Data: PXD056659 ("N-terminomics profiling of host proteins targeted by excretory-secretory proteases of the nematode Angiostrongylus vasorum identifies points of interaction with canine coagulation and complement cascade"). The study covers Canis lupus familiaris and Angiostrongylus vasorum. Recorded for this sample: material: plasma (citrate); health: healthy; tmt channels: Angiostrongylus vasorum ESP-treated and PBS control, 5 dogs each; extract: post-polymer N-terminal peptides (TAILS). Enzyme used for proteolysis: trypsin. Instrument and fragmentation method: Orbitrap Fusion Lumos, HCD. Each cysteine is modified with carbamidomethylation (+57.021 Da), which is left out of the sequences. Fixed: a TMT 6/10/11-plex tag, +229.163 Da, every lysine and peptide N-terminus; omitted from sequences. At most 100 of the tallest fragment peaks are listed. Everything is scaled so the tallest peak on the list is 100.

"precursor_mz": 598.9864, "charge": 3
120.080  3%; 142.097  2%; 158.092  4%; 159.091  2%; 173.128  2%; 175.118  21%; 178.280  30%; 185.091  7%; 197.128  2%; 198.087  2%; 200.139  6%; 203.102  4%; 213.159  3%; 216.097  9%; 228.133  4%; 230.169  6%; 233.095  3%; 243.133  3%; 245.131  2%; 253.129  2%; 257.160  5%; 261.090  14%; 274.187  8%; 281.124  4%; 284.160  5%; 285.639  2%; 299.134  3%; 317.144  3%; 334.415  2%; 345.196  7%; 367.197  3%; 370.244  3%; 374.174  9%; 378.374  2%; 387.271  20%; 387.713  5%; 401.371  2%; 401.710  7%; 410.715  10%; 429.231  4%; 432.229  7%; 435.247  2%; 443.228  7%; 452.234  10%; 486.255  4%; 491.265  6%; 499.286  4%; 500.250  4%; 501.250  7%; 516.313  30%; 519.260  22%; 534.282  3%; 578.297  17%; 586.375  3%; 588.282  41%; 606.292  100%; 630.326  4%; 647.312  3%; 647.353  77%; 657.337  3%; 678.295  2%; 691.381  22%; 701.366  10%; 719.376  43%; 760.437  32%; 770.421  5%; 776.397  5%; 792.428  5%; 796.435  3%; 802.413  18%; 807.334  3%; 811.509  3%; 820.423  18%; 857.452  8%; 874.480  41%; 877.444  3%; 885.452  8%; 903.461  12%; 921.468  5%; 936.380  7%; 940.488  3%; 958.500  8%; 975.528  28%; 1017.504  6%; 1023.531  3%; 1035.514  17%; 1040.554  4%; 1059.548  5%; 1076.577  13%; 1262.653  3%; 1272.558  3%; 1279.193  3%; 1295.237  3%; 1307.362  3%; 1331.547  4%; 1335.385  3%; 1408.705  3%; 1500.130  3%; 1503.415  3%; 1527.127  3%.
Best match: DSSSLTTNIMELVR (almost certain)
Modified residues: only the fixed ones
Elemental formula: C72[13C]4H132N19[15N]O27S
Calculated mass: 1793.9396 Da
Error: -1.2 ppm
Share of listed intensity explained: 79%
Backbone bonds with an ion: 13 of 13
Protein match: Fibrinogen alpha chain (FGA, A0A8I3NBI4)
Residues: 101-114
Annotation: {"b4+": 606.292, "y5+": 647.353, "b5+": 719.376, "b4-H2O+": 588.282, "y7+": 874.480, "y6+": 760.437, "y4+": 516.313, "y8+": 975.528, "b3+": 519.260, "a5+": 691.381, "y1+": 175.118, "y3+": 387.271, "b6-H2O+": 802.413, "b6+": 820.423, "a4+": 578.297, "b8+": 1035.514, "internal-ME": 261.090, "y9+": 1076.577, "b7-H2O+": 903.461, "b5-H2O+": 701.366, "internal-TN": 216.097, "internal-IME": 374.174, "y8-NH3+": 958.500, "y7-NH3+": 857.452, "y2+": 274.187, "b2+": 432.229, "internal-TT-H2O": 185.091, "b1+": 345.196, "b3-H2O+": 501.250, "internal-NI-CO": 200.139, "cleaved tag": 230.169, "b8-H2O+": 1017.504, "a3+": 491.265, "y9-NH3+": 1059.548, "b7+": 921.468, "y2-NH3+": 257.160, "a6+": 792.428, "y1-NH3+": 158.092, "y4-NH3+": 499.286, "internal-NI": 228.133, "internal-TT": 203.102, "y5-NH3+": 630.326, "y7-NH3++": 429.231, "internal-EL": 243.133, "y3-NH3+": 370.244, "internal-LV": 213.159, "internal-TTN-H2O": 299.134, "internal-ME-CO": 233.095, "internal-TTN": 317.144, "internal-IM": 245.131, "internal-TN-H2O": 198.087}